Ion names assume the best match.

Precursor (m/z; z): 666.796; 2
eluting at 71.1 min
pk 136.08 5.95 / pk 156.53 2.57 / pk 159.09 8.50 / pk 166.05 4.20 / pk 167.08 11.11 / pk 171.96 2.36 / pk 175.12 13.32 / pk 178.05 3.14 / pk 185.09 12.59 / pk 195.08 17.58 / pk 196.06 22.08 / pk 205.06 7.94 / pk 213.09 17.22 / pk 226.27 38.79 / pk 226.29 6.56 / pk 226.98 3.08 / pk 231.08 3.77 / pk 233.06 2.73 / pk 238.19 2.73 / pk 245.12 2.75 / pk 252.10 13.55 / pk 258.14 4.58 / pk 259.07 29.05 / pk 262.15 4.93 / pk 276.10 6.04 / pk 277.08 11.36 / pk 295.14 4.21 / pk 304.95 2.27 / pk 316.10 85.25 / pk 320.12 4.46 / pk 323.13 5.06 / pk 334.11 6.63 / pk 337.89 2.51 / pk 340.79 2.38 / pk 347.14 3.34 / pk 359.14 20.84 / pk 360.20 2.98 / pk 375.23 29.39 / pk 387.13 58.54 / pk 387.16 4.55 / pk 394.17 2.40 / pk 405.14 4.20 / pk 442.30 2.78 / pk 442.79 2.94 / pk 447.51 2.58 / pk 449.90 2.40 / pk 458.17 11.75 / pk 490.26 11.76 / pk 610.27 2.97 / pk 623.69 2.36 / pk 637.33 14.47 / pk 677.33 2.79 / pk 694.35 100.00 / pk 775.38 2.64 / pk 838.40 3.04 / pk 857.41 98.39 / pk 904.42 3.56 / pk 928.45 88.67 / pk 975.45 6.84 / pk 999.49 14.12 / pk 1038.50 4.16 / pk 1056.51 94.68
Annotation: y(1) 175.12, y(2) 262.15, y(3) 375.23, y(4) 490.26, y(5) 637.33, y(6) 694.35, y(7) 857.41, y(8) 928.45, y(9) 999.49, y(10) 1056.51, b(2) 277.08, b(3) 334.11, b(4) 405.14, y(2)-NH3 245.12, y(10)-H2O 1038.50, b(2)-CH4SO 213.09, b(2)-H2O 259.07, b(3)-H2O 316.10, b(4)-H2O 387.13, b(5)-H2O 458.17, M[+15.9949]G internal 205.06, M[+15.9949]GA internal 276.10, GFD internal 320.12, M[+15.9949]GAA internal 347.14, imm. Y 136.08
Best match: EM[+15.9949]GAAYGFDLSR
Confidence in the match: 99%
Modifications: oxidation on M2
Elemental formula: C57H85N15O20S
Theoretical neutral mass: 1331.5816 Da
Matched intensity: 75%
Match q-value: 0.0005
Precursor neutral mass: 1331.577 Da
Order not fixed by the main ion series: E1-M2

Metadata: Species in the dataset: Synechocystis sp. PCC 6803 and Chlamydomonas reinhardtii. Sample conditions: extract: co-immunoprecipitation eluate, in-gel trypsin digest. The proteins had been digested by trypsin. Fragmentation | HCD.